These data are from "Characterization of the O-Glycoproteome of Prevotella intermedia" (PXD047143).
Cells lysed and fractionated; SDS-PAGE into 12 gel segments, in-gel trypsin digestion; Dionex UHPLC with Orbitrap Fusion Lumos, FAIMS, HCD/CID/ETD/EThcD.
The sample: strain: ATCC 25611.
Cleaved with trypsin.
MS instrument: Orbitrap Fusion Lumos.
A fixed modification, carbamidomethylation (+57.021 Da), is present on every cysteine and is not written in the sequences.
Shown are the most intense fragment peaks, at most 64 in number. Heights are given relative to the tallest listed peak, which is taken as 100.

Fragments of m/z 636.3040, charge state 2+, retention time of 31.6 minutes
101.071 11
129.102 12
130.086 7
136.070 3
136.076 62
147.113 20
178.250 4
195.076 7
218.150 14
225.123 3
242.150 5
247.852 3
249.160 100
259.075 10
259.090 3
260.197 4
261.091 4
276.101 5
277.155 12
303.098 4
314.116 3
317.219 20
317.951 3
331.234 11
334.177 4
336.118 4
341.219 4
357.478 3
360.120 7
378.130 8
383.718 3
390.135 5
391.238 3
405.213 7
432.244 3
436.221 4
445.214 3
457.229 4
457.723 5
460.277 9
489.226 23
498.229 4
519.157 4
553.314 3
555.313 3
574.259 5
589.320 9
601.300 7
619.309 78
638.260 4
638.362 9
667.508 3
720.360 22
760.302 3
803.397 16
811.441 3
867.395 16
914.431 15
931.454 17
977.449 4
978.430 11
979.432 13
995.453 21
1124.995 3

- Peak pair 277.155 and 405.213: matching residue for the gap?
  The gap equals 128.058 and corresponds to glutamine (Q), which has a residue mass of 128.059.

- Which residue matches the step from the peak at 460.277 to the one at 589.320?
  The gap comes to 129.043. The residue that fits is glutamate (E), residue mass 129.043.

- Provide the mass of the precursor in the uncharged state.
  The expression (m/z − 1.00728) × 2 evaluates to 1270.593 Da.

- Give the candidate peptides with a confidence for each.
  YIQM[Oxidation]MEELAK
Confidence in the match: 0.98

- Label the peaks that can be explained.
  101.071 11 Imm-Q
129.102 12 y1-H2O
130.086 7 y1-NH3
136.070 3 ?
136.076 62 Imm-Y
147.113 20 y1
178.250 4 ?
195.076 7 ?
218.150 14 y2
225.123 3 ?
242.150 5 internal IQ
247.852 3 ?
249.160 100 a2
259.075 10 ?
259.090 3 ?
260.197 4 ?
261.091 4 internal ME
276.101 5 internal QM[Oxidation]
277.155 12 b2
303.098 4 ?
314.116 3 ?
317.219 20 ?
317.951 3 ?
331.234 11 y3
334.177 4 ?
336.118 4 ?
341.219 4 ?
357.478 3 ?
360.120 7 ?
378.130 8 ?
383.718 3 ?
390.135 5 internal MEE
391.238 3 ?
405.213 7 b3
432.244 3 ?
436.221 4 ?
445.214 3 ?
457.229 4 ?
457.723 5 ?
460.277 9 y4
489.226 23 y8-H2O++
498.229 4 y8++
519.157 4 ?
553.314 3 ?
555.313 3 ?
574.259 5 ?
589.320 9 y5
601.300 7 ?
619.309 78 ?
638.260 4 ?
638.362 9 ?
667.508 3 ?
720.360 22 y6
760.302 3 ?
803.397 16 y7-CH4SO
811.441 3 ?
867.395 16 y7
914.431 15 ?
931.454 17 y8-CH4SO
977.449 4 y8-H2O
978.430 11 y8-NH3
979.432 13 y8-NH3 13C
995.453 21 y8
1124.995 3 ?